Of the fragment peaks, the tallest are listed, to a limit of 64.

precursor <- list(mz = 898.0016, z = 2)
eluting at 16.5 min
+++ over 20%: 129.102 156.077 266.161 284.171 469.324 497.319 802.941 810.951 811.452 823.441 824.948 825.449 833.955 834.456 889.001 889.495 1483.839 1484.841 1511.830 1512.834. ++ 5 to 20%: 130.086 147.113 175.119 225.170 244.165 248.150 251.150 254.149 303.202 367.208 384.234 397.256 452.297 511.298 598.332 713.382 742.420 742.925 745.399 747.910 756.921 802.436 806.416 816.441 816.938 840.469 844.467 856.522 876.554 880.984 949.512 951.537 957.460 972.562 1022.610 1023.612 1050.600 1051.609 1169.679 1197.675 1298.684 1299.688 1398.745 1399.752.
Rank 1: RLNIPNDKVFSNLHK
Reliability: 0.99
Lower-ranked matches: none close
Modifications: none
Chemical formula: C80H131N25O22
Calculated monoisotopic mass: 1793.9901 Da
Error: -0.8 ppm
Intensity explained: 72%
Backbone bonds with an ion: 10 of 14
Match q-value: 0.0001
Species: Acetivibrio thermocellus
Observed mass: 1793.989 Da
Marked peaks:
y1-H2O+ 129.102
y1-NH3+ 130.086
y1+ 147.113
internal LH 251.150
y2-H2O+ 266.161
y2+ 284.171
b3-NH3+ 367.208
b3+ 384.234
y3+ 397.256
a4+ 469.324
b4+ 497.319
y4+ 511.298
y5+ 598.332
y6+ 745.399
b13-NH3++ 747.910
b7-NH3+ 806.416
y14-H2O++ 810.951
y14-H2O++ M+1 811.452
b14-NH3++ 816.441
b14-NH3++ M+1 816.938
b7+ 823.441
b14++ 824.948
y7+ 844.467
precursor-H2O++ 889.001
precursor-NH3++ 889.495
b8+ 951.537
y8+ 972.562
a9+ 1022.610
a9+ M+1 1023.612
b9+ 1050.600
b9+ M+1 1051.609
a10+ 1169.679
b10+ 1197.675
y11+ 1298.684
y11+ M+1 1299.688
b12+ 1398.745
b12+ M+1 1399.752
a13+ 1483.839
a13+ M+1 1484.841
b13+ 1511.830
b13+ M+1 1512.834

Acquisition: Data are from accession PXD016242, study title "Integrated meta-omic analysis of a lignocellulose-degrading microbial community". Recorded for this sample: organism: SEM1b microbial consortium (Ruminiclostridium thermocellum, Coprothermobacter proteolyticus, Methanothermobacter thermautotrophicus and others); material: cells from culture; medium: spruce cellulose medium; time: 13 h. Digest: trypsin. Tandem mass spectra were obtained on Q Exactive by means of HCD fragmentation.